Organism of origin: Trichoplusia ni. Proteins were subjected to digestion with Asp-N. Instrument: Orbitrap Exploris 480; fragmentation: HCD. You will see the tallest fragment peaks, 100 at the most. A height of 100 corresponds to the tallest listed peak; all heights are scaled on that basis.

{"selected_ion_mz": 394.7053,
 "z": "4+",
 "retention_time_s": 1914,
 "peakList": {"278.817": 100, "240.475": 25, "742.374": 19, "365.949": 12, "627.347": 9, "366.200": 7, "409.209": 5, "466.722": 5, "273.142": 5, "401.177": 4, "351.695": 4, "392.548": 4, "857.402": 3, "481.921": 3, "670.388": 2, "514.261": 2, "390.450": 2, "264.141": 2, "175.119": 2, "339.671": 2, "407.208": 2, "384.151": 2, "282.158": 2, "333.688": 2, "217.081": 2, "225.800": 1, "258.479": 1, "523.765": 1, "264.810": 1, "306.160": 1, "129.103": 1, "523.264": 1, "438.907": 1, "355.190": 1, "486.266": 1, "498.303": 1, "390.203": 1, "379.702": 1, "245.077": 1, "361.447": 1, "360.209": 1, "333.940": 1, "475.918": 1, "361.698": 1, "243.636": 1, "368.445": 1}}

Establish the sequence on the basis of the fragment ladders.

The precursor sits at m/z 394.7053 with charge 4+, so the neutral mass is 1574.792 Da.

y-ion ladder, read starting at the C-terminus, from H2O plus a proton (19.018):
y1 175.119: +156.101 = R
y2 306.160: +131.041 = M
y3 407.208: +101.048 = T
Step from the final y ion to the whole peptide (MH+): 1168.59 = a gap, left open

b series, N-terminal end first, starting from the mass of a proton (1.007):
b2 245.077: +244.070 = a gap (could be D + E, or M(+15.99) + P, in either order)
b3 401.177: +156.100 = R
b4 514.261: +113.084 = L/I
b5 627.347: +113.086 = L/I
b6 742.374: +115.027 = D
b7 857.402: +115.028 = D

From b 857.402, y 407.208 and the neutral mass: 312.20 = tentatively R + R

The steps fix (244.070 Da)RLLDD(312.20 Da)TMR, where a mass stands for residues that they leave open. I and L are not distinguished.

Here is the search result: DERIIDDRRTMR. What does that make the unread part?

244.070 = DE (calculated 244.070)
312.20 = RR (calculated 312.202)
Peptide mass: 1574.795 Da (calculated).

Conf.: very strong
Matched peaks: {"y1": 175.119, "a2": 217.081, "y5^3": 240.475, "b2": 245.077, "y6^3": 278.817, "y4^2": 282.158, "y2": 306.160, "y10^4": 333.688, "y10^4 M+1": 333.940, "y5-NH3^2": 351.695, "y5^2": 360.209, "y11^4": 365.949, "y11^4 M+1": 366.200, "b3-NH3": 384.151, "prec-H2O^4": 390.203, "prec-NH3^4": 390.450, "y9^3": 392.548, "b3": 401.177, "y3": 407.208, "y6-NH3^2": 409.209, "y7-NH3^2": 466.722, "a4": 486.266, "RIID internal": 498.303, "b4": 514.261, "y8-NH3^2": 523.264, "y8-NH3^2 M+1": 523.765, "b5": 627.347, "b6": 742.374, "b7": 857.402}